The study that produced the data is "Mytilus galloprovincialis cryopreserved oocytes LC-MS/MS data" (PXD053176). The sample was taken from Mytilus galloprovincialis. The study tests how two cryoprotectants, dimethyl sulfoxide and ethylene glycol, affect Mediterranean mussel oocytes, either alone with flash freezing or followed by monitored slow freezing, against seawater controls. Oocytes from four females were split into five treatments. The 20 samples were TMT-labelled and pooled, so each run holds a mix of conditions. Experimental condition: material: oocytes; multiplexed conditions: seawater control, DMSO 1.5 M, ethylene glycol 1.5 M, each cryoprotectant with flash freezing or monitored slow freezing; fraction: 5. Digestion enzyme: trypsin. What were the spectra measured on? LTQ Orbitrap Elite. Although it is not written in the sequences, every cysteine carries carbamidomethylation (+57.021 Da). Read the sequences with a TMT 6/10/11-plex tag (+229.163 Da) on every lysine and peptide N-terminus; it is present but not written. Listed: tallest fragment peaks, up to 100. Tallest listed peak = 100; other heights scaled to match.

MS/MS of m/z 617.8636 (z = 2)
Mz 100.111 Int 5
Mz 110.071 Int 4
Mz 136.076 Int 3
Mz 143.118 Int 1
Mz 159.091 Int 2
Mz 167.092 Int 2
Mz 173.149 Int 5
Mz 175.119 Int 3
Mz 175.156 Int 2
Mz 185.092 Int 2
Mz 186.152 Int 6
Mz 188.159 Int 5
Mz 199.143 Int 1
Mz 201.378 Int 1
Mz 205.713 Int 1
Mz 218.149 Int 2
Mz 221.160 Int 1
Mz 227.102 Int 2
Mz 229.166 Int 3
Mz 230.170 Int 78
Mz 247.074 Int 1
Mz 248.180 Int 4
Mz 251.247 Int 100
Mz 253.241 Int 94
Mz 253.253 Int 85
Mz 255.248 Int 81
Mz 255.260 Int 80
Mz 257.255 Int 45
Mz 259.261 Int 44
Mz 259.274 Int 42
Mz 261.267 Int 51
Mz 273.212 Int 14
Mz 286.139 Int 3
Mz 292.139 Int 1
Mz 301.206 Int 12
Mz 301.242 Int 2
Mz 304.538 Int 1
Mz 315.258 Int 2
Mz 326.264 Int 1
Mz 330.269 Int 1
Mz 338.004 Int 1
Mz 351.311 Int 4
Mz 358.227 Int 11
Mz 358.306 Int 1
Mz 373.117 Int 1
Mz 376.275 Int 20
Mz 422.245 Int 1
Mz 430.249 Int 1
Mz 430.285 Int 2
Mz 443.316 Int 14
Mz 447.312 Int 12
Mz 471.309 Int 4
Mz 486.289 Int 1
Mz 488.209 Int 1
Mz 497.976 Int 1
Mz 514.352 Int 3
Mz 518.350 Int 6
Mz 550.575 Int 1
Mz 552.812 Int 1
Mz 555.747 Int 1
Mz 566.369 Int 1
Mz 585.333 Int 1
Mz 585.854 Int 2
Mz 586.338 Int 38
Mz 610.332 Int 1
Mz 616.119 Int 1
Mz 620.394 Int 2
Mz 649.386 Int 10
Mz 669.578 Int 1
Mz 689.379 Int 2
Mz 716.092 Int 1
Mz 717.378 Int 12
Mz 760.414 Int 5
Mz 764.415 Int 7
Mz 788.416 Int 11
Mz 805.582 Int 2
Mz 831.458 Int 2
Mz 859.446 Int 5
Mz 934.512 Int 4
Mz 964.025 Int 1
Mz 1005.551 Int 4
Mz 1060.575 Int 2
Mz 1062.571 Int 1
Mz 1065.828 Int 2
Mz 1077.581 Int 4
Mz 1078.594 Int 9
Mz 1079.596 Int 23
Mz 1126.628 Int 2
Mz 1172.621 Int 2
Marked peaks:
| m/z | ion |
|---|---|
| 376.275 | y1 |
| 447.312 | y2 |
| 518.350 | y3 |
| 649.386 | y4 |
| 764.415 | y5 |
| 934.512 | y7 |
| 301.206 | b1 |
| 358.227 | b2 |
| 471.309 | b3 |
| 586.338 | b4 |
| 717.378 | b5 |
| 788.416 | b6 |
| 859.446 | b7 |
| 430.285 | y2-NH3 |
| 430.249 | y6-H2O^2 |
| 273.212 | a1 |
| 443.316 | a3 |
| 689.379 | a5 |
| 831.458 | a7 |
| 230.170 | whole tag |
Proposed sequence: AGIDMAAK
Reliability: very strong, 99%
Other possibilities: none
PTMs: only the fixed ones
Theoretical neutral mass: 1233.7157 Da
Mass error: -2.5 ppm
Backbone bonds with an ion: 7 of 7
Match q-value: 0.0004
Observed mass: 1233.713 Da
Order taken from the database: none